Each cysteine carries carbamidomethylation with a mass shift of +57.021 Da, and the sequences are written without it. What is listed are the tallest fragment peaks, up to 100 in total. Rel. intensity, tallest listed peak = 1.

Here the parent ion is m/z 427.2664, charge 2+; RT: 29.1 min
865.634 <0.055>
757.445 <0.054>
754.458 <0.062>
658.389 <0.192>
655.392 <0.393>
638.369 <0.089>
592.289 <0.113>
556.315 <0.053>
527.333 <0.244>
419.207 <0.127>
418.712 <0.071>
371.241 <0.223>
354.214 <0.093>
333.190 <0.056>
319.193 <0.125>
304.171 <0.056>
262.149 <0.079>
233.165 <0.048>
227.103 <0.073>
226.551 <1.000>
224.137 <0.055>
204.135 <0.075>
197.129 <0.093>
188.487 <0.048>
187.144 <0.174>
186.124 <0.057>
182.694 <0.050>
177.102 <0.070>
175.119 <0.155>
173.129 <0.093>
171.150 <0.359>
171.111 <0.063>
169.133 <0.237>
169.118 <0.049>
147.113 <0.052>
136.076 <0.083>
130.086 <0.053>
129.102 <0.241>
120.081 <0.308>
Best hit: VVQGVPRV 0.98
Mods: none; Matched intensity: 26%; Precursor neutral mass: 852.518 Da
Peaks accounted for: 171.150: a2 | 354.214: y3-NH3 | 371.241: y3 | 527.333: y5 | 638.369: y6-NH3 | 655.392: y6 | 754.458: y7

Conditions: Species sampled: Fomitopsis pinicola. The sample was digested using trypsin. The measurements were made on Orbitrap Exploris 480.